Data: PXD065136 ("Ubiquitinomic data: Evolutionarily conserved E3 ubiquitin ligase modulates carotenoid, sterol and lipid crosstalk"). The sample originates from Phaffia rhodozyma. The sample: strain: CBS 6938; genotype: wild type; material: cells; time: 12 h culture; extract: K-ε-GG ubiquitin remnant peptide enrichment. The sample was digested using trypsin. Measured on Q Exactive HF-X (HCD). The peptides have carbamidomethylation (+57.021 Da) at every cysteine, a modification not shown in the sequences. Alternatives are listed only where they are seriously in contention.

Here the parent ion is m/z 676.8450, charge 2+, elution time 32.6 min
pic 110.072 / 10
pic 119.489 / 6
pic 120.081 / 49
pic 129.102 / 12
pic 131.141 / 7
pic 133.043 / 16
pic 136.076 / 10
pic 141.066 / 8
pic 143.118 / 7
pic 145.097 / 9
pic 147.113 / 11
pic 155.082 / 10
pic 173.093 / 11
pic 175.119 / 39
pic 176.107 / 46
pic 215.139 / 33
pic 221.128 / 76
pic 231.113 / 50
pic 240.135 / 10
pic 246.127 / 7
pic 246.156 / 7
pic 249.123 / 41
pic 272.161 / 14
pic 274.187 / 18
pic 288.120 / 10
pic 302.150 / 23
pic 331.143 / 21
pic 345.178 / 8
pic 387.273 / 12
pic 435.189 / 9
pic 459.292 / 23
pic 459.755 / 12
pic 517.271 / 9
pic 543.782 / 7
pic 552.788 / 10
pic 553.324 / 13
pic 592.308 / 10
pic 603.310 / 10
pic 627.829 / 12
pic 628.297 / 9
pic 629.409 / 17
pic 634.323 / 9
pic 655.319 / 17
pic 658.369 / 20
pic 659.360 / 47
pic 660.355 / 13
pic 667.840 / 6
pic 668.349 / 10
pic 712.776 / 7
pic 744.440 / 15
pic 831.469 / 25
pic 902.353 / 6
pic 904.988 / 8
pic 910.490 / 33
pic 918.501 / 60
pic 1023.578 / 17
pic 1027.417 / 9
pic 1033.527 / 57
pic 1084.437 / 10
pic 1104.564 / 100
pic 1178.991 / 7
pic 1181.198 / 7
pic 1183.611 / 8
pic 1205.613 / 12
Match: FTADSSDK[+114.0429]IVR - 0.99
Modified residues: a diglycine remnant of ubiquitin on K8
Molecular formula: C57H93N17O21
Calculated monoisotopic mass: 1351.6732 Da
Share of listed intensity explained: 57%
Cleavages seen: 10 of 10
Protein: Heat shock protein 90 (A0A0F7SUB3)
Order taken from the database: none
Matched peaks: y1 175.119, y2 274.187, y3 387.273, y4 629.409, y5 744.440, y6 831.469, y7 918.501, y7 2+ 459.755, y8 1033.527, y8 2+ 517.271, y9 1104.564, y9 2+ 552.788, y10 1205.613, y10 2+ 603.310, b2 249.123, b4 435.189, y9-H2O 2+ 543.782, b2-H2O 231.113, b3-H2O 302.150, a2 221.128, p-H2O 2+ 667.840, int. TA-CO 145.097, int. TA-H2O 155.082, int. TA 173.093, int. TAD 288.120, imm(F) 120.081